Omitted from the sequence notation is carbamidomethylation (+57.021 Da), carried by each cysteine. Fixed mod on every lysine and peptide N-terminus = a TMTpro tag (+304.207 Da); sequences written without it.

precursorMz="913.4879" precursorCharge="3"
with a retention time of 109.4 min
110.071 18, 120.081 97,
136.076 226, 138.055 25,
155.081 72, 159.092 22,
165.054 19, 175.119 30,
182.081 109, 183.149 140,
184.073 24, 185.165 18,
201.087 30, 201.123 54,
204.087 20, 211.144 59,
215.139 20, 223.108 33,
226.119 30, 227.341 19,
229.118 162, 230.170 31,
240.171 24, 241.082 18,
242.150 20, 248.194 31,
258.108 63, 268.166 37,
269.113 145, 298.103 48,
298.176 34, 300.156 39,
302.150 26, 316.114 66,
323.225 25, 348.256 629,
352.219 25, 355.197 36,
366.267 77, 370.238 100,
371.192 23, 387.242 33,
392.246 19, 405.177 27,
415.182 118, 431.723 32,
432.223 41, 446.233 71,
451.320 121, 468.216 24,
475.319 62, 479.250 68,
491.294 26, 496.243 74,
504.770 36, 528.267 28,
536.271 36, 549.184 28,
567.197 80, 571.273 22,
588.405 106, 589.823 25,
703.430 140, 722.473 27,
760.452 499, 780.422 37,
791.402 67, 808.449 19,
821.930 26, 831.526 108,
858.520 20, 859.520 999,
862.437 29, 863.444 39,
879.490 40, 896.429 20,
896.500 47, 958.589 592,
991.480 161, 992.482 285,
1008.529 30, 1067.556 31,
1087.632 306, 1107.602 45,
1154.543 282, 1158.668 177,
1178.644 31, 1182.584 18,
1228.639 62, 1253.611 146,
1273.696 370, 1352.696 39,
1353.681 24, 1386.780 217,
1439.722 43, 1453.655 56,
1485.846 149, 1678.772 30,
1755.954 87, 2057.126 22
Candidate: GLIDGVVEADLVEALQEFGPISY
ID confidence: 0.99
Modifications: only the fixed ones
Molecular formula: C119[13C]7H197N25[15N]2O40
Theoretical neutral mass: 2737.4387 Da
Error: +1.2 ppm
Explained intensity: 61%
Bonds covered: 15 of 22
Residues the ladder does not order: G1-L2, E13-F18, P20-I21
Assigned peaks: 120.081 -> F immonium | 136.076 -> Y immonium | 155.081 -> internal GP | 182.081 -> y(1) | 183.149 -> internal PI-CO | 201.087 -> internal EA | 201.123 -> internal IS | 211.144 -> internal PI | 229.118 -> internal ID | 242.150 -> internal LQ | 258.108 -> internal QE | 268.166 -> internal GPI | 269.113 -> y(2) | 298.103 -> internal EAD-H2O | 298.176 -> internal PIS | 300.156 -> internal VEA | 302.150 -> internal FGP | 316.114 -> internal EAD | 355.197 -> internal GPIS | 371.192 -> internal LQE | 405.177 -> internal QEF | 415.182 -> internal VEAD | 475.319 -> b(2) | 479.250 -> y(4) | 536.271 -> y(5) | 588.405 -> b(3) | 703.430 -> b(4) | 760.452 -> b(5) | 831.526 -> a(6) | 859.520 -> b(6) | 958.589 -> b(7) | 1087.632 -> b(8) | 1158.668 -> b(9) | 1253.611 -> y(11) | 1273.696 -> b(10) | 1386.780 -> b(11) | 1485.846 -> b(12)

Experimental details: Sample: Rattus norvegicus. Conditions of this sample: material: hippocampus; time: young adult (8 weeks old at start); tmt mix: ethanol gavage and water gavage rats; fraction: 24. Digested with trypsin. The experiment used Q Exactive HF as its mass spectrometer.